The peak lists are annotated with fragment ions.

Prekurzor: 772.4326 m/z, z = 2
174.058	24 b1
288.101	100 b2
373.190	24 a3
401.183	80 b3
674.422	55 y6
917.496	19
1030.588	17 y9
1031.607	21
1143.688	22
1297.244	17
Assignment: (ac)-MNILLQDPFAVLK
Match probability: 99%
Modified residues: acetylation on the N-terminus
Elemental formula: C72H118N16O19S
Mass error: +1.7 ppm
Share of listed intensity explained: 79%
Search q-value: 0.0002
Species: Saccharomyces cerevisiae
Neutral mass: 1542.851 Da

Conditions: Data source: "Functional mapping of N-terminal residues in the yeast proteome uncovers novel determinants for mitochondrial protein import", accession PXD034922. Organism of origin: Saccharomyces cerevisiae. Conditions of this sample: strain: BY4741; material: cells; genotype: MAK3-protein A tagged; treatment: bait Mak3p (NatC); extract: IgG affinity purification of translating ribosomes (sel-TRAP). The peptides result from digestion with trypsin. The fragmentation method was HCD, and the measurements were made on Q Exactive.